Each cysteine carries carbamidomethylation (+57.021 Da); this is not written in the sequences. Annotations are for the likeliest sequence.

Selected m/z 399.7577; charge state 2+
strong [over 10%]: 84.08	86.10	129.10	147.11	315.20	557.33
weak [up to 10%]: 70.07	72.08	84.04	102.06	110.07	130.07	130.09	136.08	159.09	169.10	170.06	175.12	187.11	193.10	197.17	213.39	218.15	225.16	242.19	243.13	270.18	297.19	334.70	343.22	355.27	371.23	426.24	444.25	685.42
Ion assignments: y1 147.11, y2 218.15, y3 315.20, y4 444.25, y5 557.33, y6 685.42, y6++ 343.22, b2 242.19, b3 355.27, y1-H2O 129.10, y1-NH3 130.09, y3-H2O 297.19, y4-H2O 426.24, y6-NH3++ 334.70, b2-NH3 225.16, internal-PA 169.10, internal-IE 243.13, internal-KIE 371.23, imm P 70.07, imm E-H2O 84.04, imm K-NH3 84.08, imm L/I 86.10, imm E 102.06
Candidate: LKIEPAK
Match confidence: almost certain, 99%
Alternative assignments: -
Modified residues: none | Molecular formula: C37H67N9O10 | Calculated monoisotopic mass: 797.5011 Da | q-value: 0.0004 | Protein match: NTR domain-containing protein (DPMN_172131, A0A9D4E2J1) | Precursor neutral mass: 797.501 Da

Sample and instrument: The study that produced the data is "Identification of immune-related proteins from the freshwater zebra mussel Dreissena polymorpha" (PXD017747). Source organism: Dreissena polymorpha. Digestion was done with trypsin. Instrument of acquisition: Q Exactive HF.